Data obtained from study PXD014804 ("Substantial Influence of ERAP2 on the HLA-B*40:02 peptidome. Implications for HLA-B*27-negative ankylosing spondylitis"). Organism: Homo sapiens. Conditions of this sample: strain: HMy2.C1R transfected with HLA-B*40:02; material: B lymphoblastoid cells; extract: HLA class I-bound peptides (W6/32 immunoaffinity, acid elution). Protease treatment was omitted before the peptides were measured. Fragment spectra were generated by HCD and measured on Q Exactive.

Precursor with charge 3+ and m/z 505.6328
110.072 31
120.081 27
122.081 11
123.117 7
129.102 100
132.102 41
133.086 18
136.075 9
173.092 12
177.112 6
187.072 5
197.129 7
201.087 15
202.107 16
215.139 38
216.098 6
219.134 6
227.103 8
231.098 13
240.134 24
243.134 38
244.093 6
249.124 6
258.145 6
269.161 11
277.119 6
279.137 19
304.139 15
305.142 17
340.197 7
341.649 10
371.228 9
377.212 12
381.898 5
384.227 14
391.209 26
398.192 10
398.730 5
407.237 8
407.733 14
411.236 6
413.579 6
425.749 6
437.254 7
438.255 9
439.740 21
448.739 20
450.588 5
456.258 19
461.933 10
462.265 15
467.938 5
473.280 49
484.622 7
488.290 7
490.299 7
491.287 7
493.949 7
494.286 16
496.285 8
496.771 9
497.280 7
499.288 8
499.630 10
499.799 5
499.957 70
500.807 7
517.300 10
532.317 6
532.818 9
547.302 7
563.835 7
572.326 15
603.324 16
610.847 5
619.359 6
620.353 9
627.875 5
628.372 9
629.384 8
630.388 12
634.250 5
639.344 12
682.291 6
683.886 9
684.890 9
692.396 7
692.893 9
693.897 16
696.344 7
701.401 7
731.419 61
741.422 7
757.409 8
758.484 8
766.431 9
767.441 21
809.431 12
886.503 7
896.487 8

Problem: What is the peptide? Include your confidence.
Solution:
1. KEKELEKIKQEL 99%

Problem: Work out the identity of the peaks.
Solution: y1 132.102; b2-H2O 240.134; y2-H2O 243.134; b2 258.145; y6-NH3^2 371.228; b8-NH3^2 491.287; y4-H2O 499.288; precursor-H2O^3 499.630; b8^2 499.799; precursor-NH3^3 499.957; y8^2 500.807; y4 517.300; b10-NH3^2 619.359; b10^2 627.875; b5 628.372; y5 630.388; b11-NH3^2 683.886; y11-H2O^2 684.890; b11^2 692.396; b11^2+i 692.893; y11^2 693.897; b6 757.409; y6 758.484

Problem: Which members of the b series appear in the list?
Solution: b2, b5, b6, b8, b10 and b11.

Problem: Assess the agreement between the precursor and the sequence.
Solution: We calculate m/z 505.6311, so the error is +3.3 ppm.

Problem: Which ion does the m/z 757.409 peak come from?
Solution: The peak at m/z 757.409 is assigned to b6, which represents the first 6 residues (KEKELE), charge 1+.

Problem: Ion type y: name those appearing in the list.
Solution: y1, y4, y5, y6, y8 and y11.